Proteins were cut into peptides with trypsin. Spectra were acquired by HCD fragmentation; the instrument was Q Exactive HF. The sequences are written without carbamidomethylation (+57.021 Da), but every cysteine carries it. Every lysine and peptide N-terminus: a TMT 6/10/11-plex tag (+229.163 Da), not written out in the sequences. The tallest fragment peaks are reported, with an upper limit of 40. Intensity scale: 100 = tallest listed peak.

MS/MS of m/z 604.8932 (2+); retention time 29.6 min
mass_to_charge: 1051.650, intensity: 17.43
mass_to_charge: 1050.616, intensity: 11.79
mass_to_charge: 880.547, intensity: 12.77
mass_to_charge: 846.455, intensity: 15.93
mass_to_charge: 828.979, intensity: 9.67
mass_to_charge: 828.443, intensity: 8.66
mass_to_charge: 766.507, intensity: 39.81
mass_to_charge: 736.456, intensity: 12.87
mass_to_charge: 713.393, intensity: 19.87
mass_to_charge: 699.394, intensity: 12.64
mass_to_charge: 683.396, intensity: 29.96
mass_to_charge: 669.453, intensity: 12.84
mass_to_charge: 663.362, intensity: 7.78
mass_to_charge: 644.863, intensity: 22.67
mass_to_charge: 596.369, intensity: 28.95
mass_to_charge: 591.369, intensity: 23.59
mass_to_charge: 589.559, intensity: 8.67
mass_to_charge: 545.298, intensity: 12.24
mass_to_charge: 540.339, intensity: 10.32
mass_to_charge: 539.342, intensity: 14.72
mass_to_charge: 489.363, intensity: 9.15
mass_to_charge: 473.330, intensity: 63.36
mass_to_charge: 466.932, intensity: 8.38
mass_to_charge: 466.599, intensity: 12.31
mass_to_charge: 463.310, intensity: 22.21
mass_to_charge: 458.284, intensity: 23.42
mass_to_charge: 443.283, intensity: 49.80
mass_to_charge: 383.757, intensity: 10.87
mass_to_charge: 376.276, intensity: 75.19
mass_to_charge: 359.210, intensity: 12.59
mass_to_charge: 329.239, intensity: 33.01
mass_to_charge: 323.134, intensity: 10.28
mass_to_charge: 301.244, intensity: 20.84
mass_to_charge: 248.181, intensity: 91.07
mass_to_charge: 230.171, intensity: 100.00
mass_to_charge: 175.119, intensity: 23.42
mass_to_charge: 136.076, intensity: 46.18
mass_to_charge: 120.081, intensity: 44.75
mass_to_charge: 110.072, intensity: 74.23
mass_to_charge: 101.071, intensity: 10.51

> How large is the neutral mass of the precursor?
By the relation M = (m/z − 1.00728) × 2, M is 1207.772 Da.

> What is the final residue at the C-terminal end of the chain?
It is lysine (K).

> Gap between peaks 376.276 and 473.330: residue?
The gap amounts to 97.054; the matching residue is proline (P) at residue mass 97.053.

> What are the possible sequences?
VNPPVPK (99%)

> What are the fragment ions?
y1 = 376.276, y2 = 473.330, y4 = 669.453, y5 = 766.507, y5 2+ = 383.757, y6 = 880.547, b1 = 329.239, b2 = 443.283, b3 = 540.339, b5 = 736.456, a1 = 301.244, cleaved tag = 230.171

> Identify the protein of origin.
Nucleoporin 214 (Nup214, D4ACK1), residues 665 to 671.

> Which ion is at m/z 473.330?
The peak at m/z 473.330 is assigned to y2, which represents the last 2 residues (PK), charge 1+.